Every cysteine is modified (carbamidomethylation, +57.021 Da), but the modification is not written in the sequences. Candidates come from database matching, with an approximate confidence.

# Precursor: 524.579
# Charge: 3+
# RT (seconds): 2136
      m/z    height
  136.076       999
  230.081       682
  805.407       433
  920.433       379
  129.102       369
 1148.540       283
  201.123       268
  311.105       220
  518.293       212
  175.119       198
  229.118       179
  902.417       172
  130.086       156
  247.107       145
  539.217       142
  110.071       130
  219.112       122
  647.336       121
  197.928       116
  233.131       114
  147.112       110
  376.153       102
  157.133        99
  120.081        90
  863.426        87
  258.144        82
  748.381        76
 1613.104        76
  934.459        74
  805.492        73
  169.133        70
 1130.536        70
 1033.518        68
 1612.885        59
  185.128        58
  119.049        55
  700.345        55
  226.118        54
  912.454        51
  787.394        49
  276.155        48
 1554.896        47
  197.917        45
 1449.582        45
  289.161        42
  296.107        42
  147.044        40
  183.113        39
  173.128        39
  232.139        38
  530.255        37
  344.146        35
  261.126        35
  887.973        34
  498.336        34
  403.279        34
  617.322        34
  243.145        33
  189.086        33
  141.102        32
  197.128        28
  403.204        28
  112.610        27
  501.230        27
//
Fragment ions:
y1 +K 147.112
y2 +E 276.155
y4 +NK 518.293
y5 +E 647.336
y6 +T 748.381
y7 +G 805.407
y7²⁺ 403.204
y8 +D 920.433
y9 +L 1033.518
y10 +D 1148.540
b2 +YM(ox) 311.105
b4 +ID 539.217
y1-H2O 129.102
y1-NH3 130.086
y2-H2O 258.144
y7-H2O 787.394
y8-H2O 902.417
y10-H2O 1130.536
b2-CH4SO 247.107
ID-CO internal 201.123
ID internal 229.118
M(ox)I-CO internal 233.131
NK internal 243.145
M(ox)I internal 261.126
DLD internal 344.146
M(ox)ID internal 376.153
ENKE internal 501.230
Imm-Y 136.076
Putative peptide: YM(ox)IDLDGTENKEK [almost certain]
PTMs: oxidation on M2 | Formula: C66H106N16O26S | Intensity explained: 64% | Bonds covered: 10 of 12 | Protein: Enolase (ENO, Q27877) | Residues: 93-105 | Measured neutral mass: 1570.715 Da | Residues the ladder does not order: Y1-M2, N10-K11

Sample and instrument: Organism(s): Schistosoma mansoni. Sample details: material: esophageal fragment of adult worm; time: adult, 45 days after mouse infection. Enzyme used for proteolysis: trypsin. Measurements were performed with Q Exactive HF as the instrument.